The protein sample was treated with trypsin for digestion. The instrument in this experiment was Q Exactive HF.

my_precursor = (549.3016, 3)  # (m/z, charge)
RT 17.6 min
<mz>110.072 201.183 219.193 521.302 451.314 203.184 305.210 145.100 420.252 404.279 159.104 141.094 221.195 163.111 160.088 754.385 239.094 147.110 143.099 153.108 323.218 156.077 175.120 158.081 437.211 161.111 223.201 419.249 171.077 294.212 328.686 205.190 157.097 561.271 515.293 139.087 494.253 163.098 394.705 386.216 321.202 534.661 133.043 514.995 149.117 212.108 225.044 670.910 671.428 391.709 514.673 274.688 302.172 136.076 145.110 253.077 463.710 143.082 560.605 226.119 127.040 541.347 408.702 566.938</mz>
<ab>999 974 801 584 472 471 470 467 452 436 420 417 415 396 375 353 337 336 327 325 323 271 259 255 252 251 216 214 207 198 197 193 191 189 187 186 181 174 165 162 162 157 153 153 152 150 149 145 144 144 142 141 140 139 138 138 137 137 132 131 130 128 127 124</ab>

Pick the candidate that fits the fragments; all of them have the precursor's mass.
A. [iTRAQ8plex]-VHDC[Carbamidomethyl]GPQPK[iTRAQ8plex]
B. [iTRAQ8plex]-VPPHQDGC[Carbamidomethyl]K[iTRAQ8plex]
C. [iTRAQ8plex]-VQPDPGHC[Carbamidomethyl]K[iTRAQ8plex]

A, namely [iTRAQ8plex]-VHDC[Carbamidomethyl]GPQPK[iTRAQ8plex]. The number of matched b and y ions is 6 for A, 2 for B and 2 for C.

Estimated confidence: 0.99
Annotation: {"y1": 451.314, "y2^2+": 274.688, "b1": 404.279, "b3^2+": 328.686, "b4^2+": 408.702, "b5^2+": 437.211, "imm(H)": 110.072, "imm(C(cam))": 133.043, "intact tag": 305.210}